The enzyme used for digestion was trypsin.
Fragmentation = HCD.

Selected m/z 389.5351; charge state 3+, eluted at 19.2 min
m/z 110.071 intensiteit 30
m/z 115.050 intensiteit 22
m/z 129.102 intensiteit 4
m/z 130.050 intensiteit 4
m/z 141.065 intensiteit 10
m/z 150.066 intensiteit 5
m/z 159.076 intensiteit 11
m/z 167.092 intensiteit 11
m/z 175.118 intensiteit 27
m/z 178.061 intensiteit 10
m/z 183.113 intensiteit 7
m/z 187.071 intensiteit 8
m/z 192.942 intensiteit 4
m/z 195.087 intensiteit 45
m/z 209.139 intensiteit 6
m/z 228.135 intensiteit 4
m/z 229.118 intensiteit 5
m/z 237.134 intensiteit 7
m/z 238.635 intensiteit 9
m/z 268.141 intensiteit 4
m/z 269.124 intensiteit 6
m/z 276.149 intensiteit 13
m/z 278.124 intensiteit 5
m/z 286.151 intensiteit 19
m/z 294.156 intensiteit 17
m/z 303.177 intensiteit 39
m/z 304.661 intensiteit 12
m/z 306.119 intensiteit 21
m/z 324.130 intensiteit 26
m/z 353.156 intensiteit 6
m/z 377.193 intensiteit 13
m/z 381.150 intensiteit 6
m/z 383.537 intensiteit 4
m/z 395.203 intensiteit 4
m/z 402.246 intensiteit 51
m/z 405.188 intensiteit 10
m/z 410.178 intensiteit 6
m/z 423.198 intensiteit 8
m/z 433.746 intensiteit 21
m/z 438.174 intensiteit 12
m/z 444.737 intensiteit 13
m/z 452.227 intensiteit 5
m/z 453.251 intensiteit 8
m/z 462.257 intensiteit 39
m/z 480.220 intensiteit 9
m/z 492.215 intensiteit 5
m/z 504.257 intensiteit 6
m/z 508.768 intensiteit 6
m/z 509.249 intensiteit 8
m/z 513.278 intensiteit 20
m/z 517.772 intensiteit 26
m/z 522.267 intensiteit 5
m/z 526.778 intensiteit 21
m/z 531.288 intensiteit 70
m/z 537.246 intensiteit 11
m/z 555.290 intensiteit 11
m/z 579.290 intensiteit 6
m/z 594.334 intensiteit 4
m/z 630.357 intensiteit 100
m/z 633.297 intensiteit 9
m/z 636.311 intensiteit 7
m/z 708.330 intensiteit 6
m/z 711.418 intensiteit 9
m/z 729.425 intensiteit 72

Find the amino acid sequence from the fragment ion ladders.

The 3+ precursor ion, m/z 389.5351, has neutral mass 1165.583 Da.

Start at 19.018 (water plus a proton) and follow the y series from the C-terminus:
y1 175.118: +156.100 = R
y2 303.177: +128.059 = Q
y3 402.246: +99.069 = V
y4 531.288: +129.042 = E
y5 630.357: +99.069 = V
y6 729.425: +99.068 = V
End of the y ladder to MH+: 437.17 = residues left unassigned

b series | from N-terminus | start H+ (1.007):
b? 115.050: +114.043 = a gap consistent with N, or G + G
b? 438.174: +323.124 = a gap that may be H + W (this step gives no order)
b? 537.246: +99.072 = V
b? 636.311: +99.065 = V

Combined: [114.043 Da][323.124 Da]VVEVQR. These steps give only the mass of each gap.

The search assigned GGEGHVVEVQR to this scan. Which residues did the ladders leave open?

Gap 114.043 -> GG (114.043)
Gap 323.124 -> EGH (323.123)
The whole peptide comes to 1165.584 Da, against 1165.583 measured.

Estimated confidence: very strong, 99%
Matched peaks: y5 (630.357), y6 (729.425), y4 (531.288), y3 (402.246), int(GH) (195.087), y2 (303.177), y8^2 (462.257), imm H (110.071), y1 (175.118), int(EGH) (324.130), y9-H2O^2 (517.772), b2 (115.050), y7^2 (433.746), y9^2 (526.778), int(EGH-H2O) (306.119), y4-H2O (513.278), y2-NH3 (286.151), int(GHV) (294.156), b5 (438.174), int(GE-CO) (159.076), b6 (537.246), y10^2 (555.290), int(GH-CO) (167.092), y6-H2O (711.418), a6 (509.249), int(EGHV) (423.198), y8-H2O^2 (453.251), int(GE) (187.071), b7 (636.311), int(HV) (237.134), int(HV-CO) (209.139), b6^2 (269.124), a5 (410.178), int(GEGH) (381.150), int(VE) (229.118), int(VQ) (228.135)